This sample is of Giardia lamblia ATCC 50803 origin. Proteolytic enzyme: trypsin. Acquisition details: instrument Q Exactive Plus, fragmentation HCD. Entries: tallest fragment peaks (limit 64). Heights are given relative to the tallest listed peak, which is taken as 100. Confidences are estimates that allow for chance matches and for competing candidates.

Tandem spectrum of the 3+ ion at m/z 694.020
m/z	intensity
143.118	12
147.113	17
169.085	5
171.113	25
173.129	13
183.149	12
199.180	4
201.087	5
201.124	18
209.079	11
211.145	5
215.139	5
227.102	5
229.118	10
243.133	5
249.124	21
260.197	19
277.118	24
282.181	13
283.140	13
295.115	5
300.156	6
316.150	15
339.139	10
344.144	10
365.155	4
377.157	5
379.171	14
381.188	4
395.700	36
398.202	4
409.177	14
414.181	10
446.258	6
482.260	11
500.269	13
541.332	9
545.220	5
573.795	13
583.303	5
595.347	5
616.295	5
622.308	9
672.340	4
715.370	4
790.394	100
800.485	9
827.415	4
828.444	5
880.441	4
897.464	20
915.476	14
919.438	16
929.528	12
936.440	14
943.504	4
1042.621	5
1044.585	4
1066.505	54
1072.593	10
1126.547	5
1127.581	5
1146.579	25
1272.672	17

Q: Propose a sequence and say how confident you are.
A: LSVAELTNSVFEPANMMVK, 0.99

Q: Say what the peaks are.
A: int(VA-28) 143.12 | y1 147.11 | int(VA) 171.11 | a2 173.13 | int(AE) 201.09 | b2 201.12 | int(LT) 215.14 | int(EP) 227.10 | int(EL) 243.13 | int(FE-28) 249.12 | int(FE) 277.12 | b3-18 282.18 | int(PAN) 283.14 | int(VAE) 300.16 | y7(2+) 395.70 | int(PANM) 414.18 | b5-18 482.26 | b5 500.27 | int(PANMM) 545.22 | b6-18 595.35 | y5 622.31 | y7 790.39 | b8 828.44 | b9-18 897.46 | b9 915.48 | y8 919.44 | y9 1066.51

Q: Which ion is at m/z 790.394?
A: m/z 790.394 is identified as y7, representing the last 7 residues (PANMMVK), charge 1+.

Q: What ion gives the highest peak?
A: Peak at m/z 790.394, assigned y7: the last 7 residues (PANMMVK), charge 1+.

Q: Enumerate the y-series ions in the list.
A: y1, y5, y7, y8 and y9.